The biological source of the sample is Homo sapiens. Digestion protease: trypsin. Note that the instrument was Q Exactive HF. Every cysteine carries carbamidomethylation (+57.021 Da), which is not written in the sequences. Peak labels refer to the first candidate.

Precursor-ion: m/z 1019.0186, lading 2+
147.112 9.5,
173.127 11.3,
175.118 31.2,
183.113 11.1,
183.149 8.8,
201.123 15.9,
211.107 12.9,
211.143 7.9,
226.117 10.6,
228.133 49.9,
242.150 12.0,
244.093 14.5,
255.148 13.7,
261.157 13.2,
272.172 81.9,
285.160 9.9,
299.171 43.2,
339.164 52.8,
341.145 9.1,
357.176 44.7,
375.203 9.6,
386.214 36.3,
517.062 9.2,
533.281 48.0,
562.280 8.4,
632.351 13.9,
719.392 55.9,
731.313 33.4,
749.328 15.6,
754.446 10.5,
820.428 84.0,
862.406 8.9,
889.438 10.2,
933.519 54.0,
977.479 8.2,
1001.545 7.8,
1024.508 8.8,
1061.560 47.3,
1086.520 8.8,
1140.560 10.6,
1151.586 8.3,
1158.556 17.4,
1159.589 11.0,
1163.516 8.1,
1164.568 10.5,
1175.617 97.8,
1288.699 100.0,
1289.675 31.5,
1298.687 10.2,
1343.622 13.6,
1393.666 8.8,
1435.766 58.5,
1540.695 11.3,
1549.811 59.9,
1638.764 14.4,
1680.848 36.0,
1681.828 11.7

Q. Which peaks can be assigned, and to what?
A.
175.118,y1 +R
272.172,y2 +P
386.214,y3 +N
533.281,y4 +F
632.351,y5 +V
820.428,y7 +TS
933.519,y8 +L
1061.560,y9 +Q
1175.617,y10 +N
1288.699,y11 +L
1435.766,y12 +F
1549.811,y13 +N
1680.848,y14 +M
357.176,b3 +EVQ
749.328,b6 +MNF
862.406,b7 +L
255.148,y2-NH3
211.107,b2-H2O
339.164,b3-H2O
731.313,b6-H2O
201.123,a2
228.133,VQ internal
242.150,QL internal
261.157,FL internal
375.203,NFL internal

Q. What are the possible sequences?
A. EVQMNFLNQLTSVFNPR (near certain)

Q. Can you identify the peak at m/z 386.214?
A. The peak at m/z 386.214 comes from y3, that is, the last 3 residues (NPR), charge 1+.

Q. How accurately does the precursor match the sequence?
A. Against the calculated m/z of 1019.0147, the error is +3.8 ppm.

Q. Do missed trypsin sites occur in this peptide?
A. It has none.